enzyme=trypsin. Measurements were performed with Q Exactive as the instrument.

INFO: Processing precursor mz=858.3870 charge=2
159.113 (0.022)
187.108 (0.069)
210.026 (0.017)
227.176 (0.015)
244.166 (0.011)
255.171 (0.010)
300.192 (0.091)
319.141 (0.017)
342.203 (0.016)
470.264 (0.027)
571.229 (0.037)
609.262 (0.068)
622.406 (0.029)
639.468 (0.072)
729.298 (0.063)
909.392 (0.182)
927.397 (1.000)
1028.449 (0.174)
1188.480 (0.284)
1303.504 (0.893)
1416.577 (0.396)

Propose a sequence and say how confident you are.
SVILDC[Carbamidomethyl]TPTGTHDHY (very strong)

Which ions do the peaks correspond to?
y2 +HY = 319.141; y4 +HD = 571.229; y6 +GT = 729.298; y8 +PT = 927.397; y9 +T = 1028.449; y10 +C[Carbamidomethyl] = 1188.480; y11 +D = 1303.504; y12 +L = 1416.577; b2 +SV = 187.108; b3 +I = 300.192; y8-H2O = 909.392; a2 = 159.113; internal IL = 227.176; internal ILD = 342.203; internal PTGTHD = 609.262

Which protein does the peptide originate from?
Basal cell adhesion molecule (BCAM, P50895), residues 48 to 62.

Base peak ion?
The identity of the m/z 927.397 peak is y8: the last 8 residues (PTGTHDHY), charge 1+.